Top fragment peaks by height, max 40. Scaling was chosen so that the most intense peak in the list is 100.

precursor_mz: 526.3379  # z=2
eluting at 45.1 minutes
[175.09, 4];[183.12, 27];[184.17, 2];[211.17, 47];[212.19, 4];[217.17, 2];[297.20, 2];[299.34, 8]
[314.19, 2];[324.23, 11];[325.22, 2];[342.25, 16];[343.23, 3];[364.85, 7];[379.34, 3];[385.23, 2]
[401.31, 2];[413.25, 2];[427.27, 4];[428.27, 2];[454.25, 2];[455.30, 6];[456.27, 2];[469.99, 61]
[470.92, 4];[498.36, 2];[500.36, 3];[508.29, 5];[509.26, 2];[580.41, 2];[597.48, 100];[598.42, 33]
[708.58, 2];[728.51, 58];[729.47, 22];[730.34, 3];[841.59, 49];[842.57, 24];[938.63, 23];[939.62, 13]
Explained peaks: 597.48 (y5), 469.99 (y8^2), 728.51 (y6), 841.59 (y7), 211.17 (b2), 598.42 (y5 13C), 183.12 (a2), 842.57 (y7 13C), 938.63 (y8), 729.47 (y6 13C), 939.62 (y8 13C), 324.23 (b3), 299.34 (y5^2), 364.85 (y6^2), 455.30 (b4), 175.09 (y1), 427.27 (a4), 500.36 (y4), 580.41 (y5-NH3), 401.31 (y3), 456.27 (b4 13C)
Plausible peptides:
1) IPLMPVIIR (0.99)
Modified residues: none
Chemical formula: C50H90N12O10S
Calculated monoisotopic mass: 1050.6624 Da
Precursor mass error: -1.1 ppm
Matched intensity: 89%
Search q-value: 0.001
Residues the ladder does not order: none

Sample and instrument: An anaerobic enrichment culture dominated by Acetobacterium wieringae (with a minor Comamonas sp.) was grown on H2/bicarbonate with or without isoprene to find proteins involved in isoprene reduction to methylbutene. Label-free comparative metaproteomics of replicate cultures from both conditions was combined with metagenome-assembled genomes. Sample details: organism: enrichment culture (Acetobacterium wieringae and Comamonas sp.); material: cells; medium: H2/bicarbonate minimal medium; treatment: no isoprene; time: 10 days. Peptides were generated by digestion with trypsin. Peptides were fragmented with HCD and the spectra were recorded on Orbitrap Fusion Lumos. The fragment scans are low resolution (about ±0.5 m/z).